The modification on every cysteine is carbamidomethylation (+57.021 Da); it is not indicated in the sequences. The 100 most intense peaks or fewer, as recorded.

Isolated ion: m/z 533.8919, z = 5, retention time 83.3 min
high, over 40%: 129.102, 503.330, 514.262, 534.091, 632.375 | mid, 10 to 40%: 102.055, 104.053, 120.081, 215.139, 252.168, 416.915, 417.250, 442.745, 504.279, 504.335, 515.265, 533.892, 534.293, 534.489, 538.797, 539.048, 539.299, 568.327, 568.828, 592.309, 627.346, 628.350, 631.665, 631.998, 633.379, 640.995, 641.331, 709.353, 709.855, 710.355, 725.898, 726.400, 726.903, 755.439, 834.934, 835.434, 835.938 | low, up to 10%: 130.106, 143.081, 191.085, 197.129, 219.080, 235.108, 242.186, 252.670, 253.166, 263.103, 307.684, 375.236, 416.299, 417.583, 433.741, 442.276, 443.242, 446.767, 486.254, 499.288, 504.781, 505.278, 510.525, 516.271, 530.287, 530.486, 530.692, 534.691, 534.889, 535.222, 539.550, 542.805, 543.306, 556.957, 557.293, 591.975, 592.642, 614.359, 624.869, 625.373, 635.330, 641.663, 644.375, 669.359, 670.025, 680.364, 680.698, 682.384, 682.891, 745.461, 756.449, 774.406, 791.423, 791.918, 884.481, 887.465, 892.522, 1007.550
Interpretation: LREDIKEISMSDLKDFLESIRK
Estimated probability: 99%
PTMs: none; Formula: C116H197N31O38S; Calculated monoisotopic mass: 2664.4157 Da; Matched intensity: 86%; Cleavages seen: 16 of 21; Protein match: Exocyst complex component 6 (EXOC6, Q8TAG9); Position in protein: 188-209; Species: Homo sapiens; Measured neutral mass: 2664.423 Da; Residues whose order the peaks leave open: L1-D4, I20-K22
Labelled peaks: 416.299 y3+ +IRK | 503.330 y4+ +S | 252.168 y4++ | 632.375 y5+ +E | 745.461 y6+ +L | 892.522 y7+ +F | 446.767 y7++ | 1007.550 y8+ +D | 504.279 y8++ | 568.327 y9++ +K | 624.869 y10++ +L | 416.915 y10+++ | 682.384 y11++ +D | 725.898 y12++ +S | 791.423 y13++ +M | 834.934 y14++ +S | 556.957 y14+++ | 680.364 y17+++ +KEI | 514.262 b4+ | 627.346 b5+ +I | 755.439 b6+ +K | 884.481 b7+ +E | 442.745 b7++ | 499.288 b8++ +I | 542.805 b9++ +S | 709.353 b12++ +MSD | 887.465 b15++ +LKD | 591.975 b15+++ | 640.995 b16+++ +F | 129.102 y1-H2O+ | 614.359 y5-H2O+ | 307.684 y5-H2O++ | 253.166 b2-NH3+ | 433.741 b7-H2O++ | 530.287 prec-H2O^5 | 530.486 prec-NH3^5 | 533.892 prec^5 | 191.085 int SM-CO | 219.080 int SM | 235.108 int DF-CO | 242.186 int IK | 263.103 int DF | 486.254 int EDIK | 102.055 immonium E | 104.053 immonium M | 120.081 immonium F | 130.106 y1-H2O+ isotope | 252.670 y4++ isotope | 417.250 y10+++ isotope | 417.583 y10+++ 2nd isotope | 504.335 y4+ isotope | 504.781 y8++ isotope | 505.278 y8++ 2nd isotope | 515.265 b4+ isotope | 516.271 b4+ 2nd isotope | 534.091 prec^5 isotope | 534.293 prec^5 2nd isotope | 534.489 prec^5 3rd isotope | 543.306 b9++ isotope | 557.293 y14+++ isotope | 568.828 y9++ isotope | 592.309 b15+++ isotope | 592.642 b15+++ 2nd isotope | 625.373 y10++ isotope | 628.350 b5+ isotope | 633.379 y5+ isotope | 641.331 b16+++ isotope | 641.663 b16+++ 2nd isotope | 680.698 y17+++ isotope | 682.891 y11++ isotope | 709.855 b12++ isotope | 710.355 b12++ 2nd isotope | 726.400 y12++ isotope | 726.903 y12++ 2nd isotope | 791.918 y13++ isotope | 835.434 y14++ isotope | 835.938 y14++ 2nd isotope

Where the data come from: Sampled organism(s): Homo sapiens. Recorded for this sample: extract: whole proteome; method: triplex SILAC (light/medium/heavy), basic reversed-phase fractionation, Q Exactive; silac mix: light DMSO, medium lenalidomide 1 uM, heavy lenalidomide 10 uM; fraction: 03. Protease used: trypsin. Spectra were acquired by HCD fragmentation.